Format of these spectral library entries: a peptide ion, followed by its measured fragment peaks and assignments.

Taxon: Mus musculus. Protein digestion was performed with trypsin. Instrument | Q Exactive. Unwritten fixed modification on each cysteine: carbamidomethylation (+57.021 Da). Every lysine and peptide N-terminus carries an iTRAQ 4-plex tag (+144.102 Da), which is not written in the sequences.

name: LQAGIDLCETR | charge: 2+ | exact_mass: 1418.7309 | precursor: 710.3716
│ M/Z │ int │ Ion │
│ 110.071 │ 44.34 │  │
│ 120.081 │ 10.51 │  │
│ 133.043 │ 11.51 │ imm C(cam) │
│ 136.076 │ 42.06 │  │
│ 145.109 │ 98.95 │ intact tag │
│ 158.092 │ 20.85 │ y1-NH3 │
│ 169.097 │ 17.77 │  │
│ 175.119 │ 100.00 │ y1 │
│ 183.149 │ 12.48 │  │
│ 188.150 │ 26.57 │  │
│ 202.130 │ 12.78 │  │
│ 211.144 │ 10.04 │  │
│ 216.146 │ 45.52 │  │
│ 230.198 │ 17.05 │ a1 │
│ 240.134 │ 23.96 │  │
│ 245.124 │ 13.52 │  │
│ 258.193 │ 32.05 │ b1 │
│ 266.150 │ 16.60 │  │
│ 276.166 │ 49.03 │ y2 │
│ 291.214 │ 47.20 │  │
│ 311.171 │ 17.16 │  │
│ 315.216 │ 12.21 │  │
│ 338.182 │ 19.61 │  │
│ 340.150 │ 10.55 │  │
│ 379.208 │ 12.14 │  │
│ 386.252 │ 25.20 │ b2 │
│ 444.258 │ 30.87 │  │
│ 448.231 │ 14.75 │  │
│ 451.267 │ 13.41 │  │
│ 455.260 │ 25.90 │  │
│ 457.289 │ 14.15 │ b3 │
│ 458.270 │ 11.96 │  │
│ 466.240 │ 10.50 │  │
│ 472.287 │ 31.47 │  │
│ 482.226 │ 11.63 │  │
│ 506.273 │ 10.74 │  │
│ 514.310 │ 22.12 │ b4 │
│ 523.300 │ 30.58 │  │
│ 527.295 │ 12.68 │  │
│ 545.305 │ 16.92 │  │
│ 565.241 │ 10.19 │ y4 │
│ 594.338 │ 9.75 │  │
│ 640.378 │ 72.69 │  │
│ 678.324 │ 80.08 │ y5 │
│ 682.316 │ 60.43 │  │
│ 725.377 │ 15.23 │  │
│ 739.446 │ 49.90 │  │
│ 742.424 │ 17.36 │ b6 │
│ 793.353 │ 15.63 │ y6 │
│ 796.412 │ 21.19 │  │
│ 850.408 │ 14.86 │  │
│ 854.475 │ 11.04 │  │
│ 867.453 │ 15.25 │  │
│ 938.486 │ 11.72 │  │
│ 963.456 │ 33.54 │ y8 │
│ 1009.522 │ 11.65 │  │
│ 1034.493 │ 42.56 │ y9 │
│ 1042.557 │ 20.43 │  │
│ 1144.542 │ 10.48 │ y10-H2O │
│ 1145.534 │ 25.42 │ y10-NH3 │
│ 1162.550 │ 31.63 │ y10 │
│ 1205.612 │ 19.23 │  │
│ 1275.633 │ 54.14 │  │
│ 1276.643 │ 77.88 │  │
Certainty: 99%

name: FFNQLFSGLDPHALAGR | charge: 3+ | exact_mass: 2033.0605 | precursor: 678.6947
│ M/Z │ int │ Ion │
│ 101.071 │ 2.72 │ imm Q │
│ 110.071 │ 11.37 │ imm H │
│ 120.081 │ 27.00 │ imm F │
│ 136.076 │ 2.32 │  │
│ 143.118 │ 2.25 │  │
│ 145.109 │ 9.69 │ intact tag │
│ 158.092 │ 4.02 │ y1-NH3 │
│ 159.091 │ 2.41 │  │
│ 166.061 │ 8.49 │  │
│ 175.119 │ 10.63 │ y1 │
│ 181.108 │ 2.42 │ int. HA-CO │
│ 207.124 │ 8.86 │ int. PH-CO │
│ 209.103 │ 7.32 │ int. HA │
│ 215.113 │ 2.75 │ y2-NH3 │
│ 226.082 │ 3.73 │  │
│ 232.141 │ 5.07 │ y2 │
│ 235.119 │ 30.15 │ int. PH │
│ 243.109 │ 4.17 │ int. NQ │
│ 264.183 │ 2.41 │ a1 │
│ 274.119 │ 2.39 │  │
│ 277.148 │ 3.88 │  │
│ 285.662 │ 4.40 │  │
│ 286.153 │ 2.99 │ y3-NH3 │
│ 291.215 │ 4.65 │  │
│ 292.178 │ 12.08 │ b1 │
│ 303.177 │ 9.43 │ y3 │
│ 306.156 │ 5.94 │ int. PHA │
│ 312.682 │ 37.92 │ y6²⁺ │
│ 317.674 │ 10.64 │  │
│ 341.178 │ 4.57 │  │
│ 352.202 │ 2.50 │  │
│ 361.208 │ 23.17 │ y7²⁺ │
│ 373.171 │ 2.79 │ int. SGLD │
│ 390.177 │ 3.11 │ int. FNQ │
│ 416.261 │ 23.55 │ y4 │
│ 419.241 │ 3.61 │ int. PHAL │
│ 439.246 │ 9.48 │ b2 │
│ 487.298 │ 60.25 │ y5 │
│ 490.276 │ 4.04 │ int. PHALA │
│ 525.295 │ 3.37 │ a3 │
│ 531.188 │ 11.07 │  │
│ 547.294 │ 2.75 │ y11²⁺ │
│ 553.289 │ 24.82 │ b3 │
│ 570.315 │ 21.56 │  │
│ 624.357 │ 18.63 │ y6 │
│ 646.877 │ 2.46 │  │
│ 653.353 │ 11.40 │ a4 │
│ 664.323 │ 6.10 │ b4-NH3 │
│ 681.348 │ 66.06 │ b4 │
│ 704.384 │ 5.22 │ y7-NH3 │
│ 721.410 │ 100.00 │ y7 │
│ 749.412 │ 3.51 │  │
│ 766.438 │ 4.53 │ a5 │
│ 777.407 │ 4.63 │ b5-NH3 │
│ 794.433 │ 25.54 │ b5 │
│ 836.438 │ 7.29 │ y8 │
│ 941.500 │ 5.29 │ b6 │
│ 1006.544 │ 5.74 │ y10 │
│ 1010.518 │ 2.56 │ b7-H2O │
│ 1085.557 │ 3.16 │ b8 │
│ 1093.575 │ 10.70 │ y11 │
│ 1211.691 │ 2.87 │  │
│ 1240.642 │ 5.05 │ y12 │
│ 1313.671 │ 2.32 │ b10 │
Certainty: 99%

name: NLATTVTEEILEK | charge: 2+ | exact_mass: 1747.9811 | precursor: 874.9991
│ M/Z │ int │ Ion │
│ 112.087 │ 5.87 │  │
│ 120.081 │ 10.05 │  │
│ 136.075 │ 12.36 │  │
│ 145.109 │ 28.06 │ intact tag │
│ 158.092 │ 10.76 │  │
│ 164.920 │ 6.53 │  │
│ 169.097 │ 5.35 │  │
│ 175.119 │ 100.00 │  │
│ 185.092 │ 23.89 │  │
│ 215.139 │ 5.16 │  │
│ 217.137 │ 9.65 │  │
│ 226.118 │ 5.81 │  │
│ 241.082 │ 5.40 │  │
│ 256.166 │ 22.83 │  │
│ 258.193 │ 5.69 │  │
│ 259.152 │ 37.65 │ b1 │
│ 284.160 │ 82.31 │  │
│ 287.135 │ 8.73 │  │
│ 289.133 │ 8.22 │  │
│ 291.128 │ 7.60 │  │
│ 291.215 │ 51.93 │ y1 │
│ 303.170 │ 5.62 │  │
│ 306.160 │ 5.22 │  │
│ 307.161 │ 6.86 │  │
│ 326.134 │ 8.83 │  │
│ 344.241 │ 5.96 │ a2 │
│ 360.139 │ 8.20 │ int. TEE │
│ 363.627 │ 5.34 │  │
│ 372.237 │ 17.35 │ b2 │
│ 376.003 │ 5.71 │  │
│ 383.228 │ 73.32 │  │
│ 387.235 │ 7.58 │  │
│ 402.245 │ 11.04 │ y2-H2O │
│ 403.220 │ 5.61 │ int. TTVT │
│ 404.215 │ 9.04 │  │
│ 412.224 │ 6.61 │  │
│ 418.175 │ 5.78 │  │
│ 420.258 │ 24.00 │ y2 │
│ 439.218 │ 14.45 │  │
│ 440.221 │ 19.19 │  │
│ 443.274 │ 26.24 │ b3 │
│ 454.266 │ 59.58 │  │
│ 474.257 │ 5.05 │  │
│ 501.280 │ 33.20 │  │
│ 518.315 │ 5.75 │  │
│ 526.311 │ 14.46 │ b4-H2O │
│ 533.343 │ 19.60 │ y3 │
│ 548.283 │ 22.79 │  │
│ 549.290 │ 34.02 │  │
│ 567.354 │ 6.15 │  │
│ 569.355 │ 8.09 │  │
│ 583.324 │ 6.76 │  │
│ 609.347 │ 7.09 │  │
│ 627.357 │ 13.96 │ b5-H2O │
│ 636.347 │ 29.62 │  │
│ 641.435 │ 5.46 │  │
│ 646.422 │ 12.38 │ y4 │
│ 656.896 │ 5.60 │  │
│ 664.344 │ 37.52 │  │
│ 761.394 │ 11.43 │  │
│ 856.496 │ 7.79 │  │
│ 864.136 │ 5.04 │  │
│ 1005.556 │ 16.30 │ y7 │
│ 1205.664 │ 5.56 │ y9 │
Certainty: 99%